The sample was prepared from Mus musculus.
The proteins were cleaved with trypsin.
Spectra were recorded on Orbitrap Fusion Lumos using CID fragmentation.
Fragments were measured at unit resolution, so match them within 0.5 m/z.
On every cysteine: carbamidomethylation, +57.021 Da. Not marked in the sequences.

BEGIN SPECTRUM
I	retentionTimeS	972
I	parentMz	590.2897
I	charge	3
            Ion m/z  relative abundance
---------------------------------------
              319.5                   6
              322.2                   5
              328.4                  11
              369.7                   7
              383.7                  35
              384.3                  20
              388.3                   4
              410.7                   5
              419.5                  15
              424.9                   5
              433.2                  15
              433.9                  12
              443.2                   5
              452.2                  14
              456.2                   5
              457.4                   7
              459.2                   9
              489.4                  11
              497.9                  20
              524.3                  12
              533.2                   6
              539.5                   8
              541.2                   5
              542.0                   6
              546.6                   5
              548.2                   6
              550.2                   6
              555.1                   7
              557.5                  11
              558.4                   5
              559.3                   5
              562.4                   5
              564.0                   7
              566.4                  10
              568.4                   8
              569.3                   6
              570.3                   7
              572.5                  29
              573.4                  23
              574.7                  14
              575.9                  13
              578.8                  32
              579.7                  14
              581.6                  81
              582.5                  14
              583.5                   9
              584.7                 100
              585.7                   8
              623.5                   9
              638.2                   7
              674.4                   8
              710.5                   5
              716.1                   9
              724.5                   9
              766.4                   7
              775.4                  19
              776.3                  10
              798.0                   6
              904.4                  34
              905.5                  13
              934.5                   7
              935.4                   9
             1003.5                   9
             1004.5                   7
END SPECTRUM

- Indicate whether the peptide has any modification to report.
  No, none.

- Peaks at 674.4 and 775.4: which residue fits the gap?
  The gap is 101.0, which matches threonine (T), residue mass 101.0.

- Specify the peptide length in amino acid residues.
  14 amino acid residues.

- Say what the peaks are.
  584.7 parent-H2O(3+), 383.7 b(6)(2+), 904.4 y(7), 497.9 b(8)(2+), 775.4 y(6), 433.2 b(7)(2+), 905.5 y(7)+i, 524.3 b(4), 566.4 y(9)(2+), 776.3 y(6)+i, 1003.5 y(8), 459.2 y(3), 724.5 b(12)(2+), 623.5 y(10)(2+), 539.5 b(9)-H2O(2+), 674.4 y(5), 638.2 b(5), 1004.5 y(8)+i, 570.3 y(4)-NH3, 766.4 b(6), 548.2 b(9)(2+), 322.2 y(2)

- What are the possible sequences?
  RTEHNQVETSQHFR
Conf.: secure

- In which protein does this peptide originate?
  Isoform Epsilon of Lamina-associated polypeptide 2, isoforms beta/delta/epsilon/gamma (Tmpo, Q61029-3), residues 215 to 228.

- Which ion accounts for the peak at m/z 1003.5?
  The m/z 1003.5 peak is y(8), meaning the last 8 residues (VETSQHFR), charge 1+.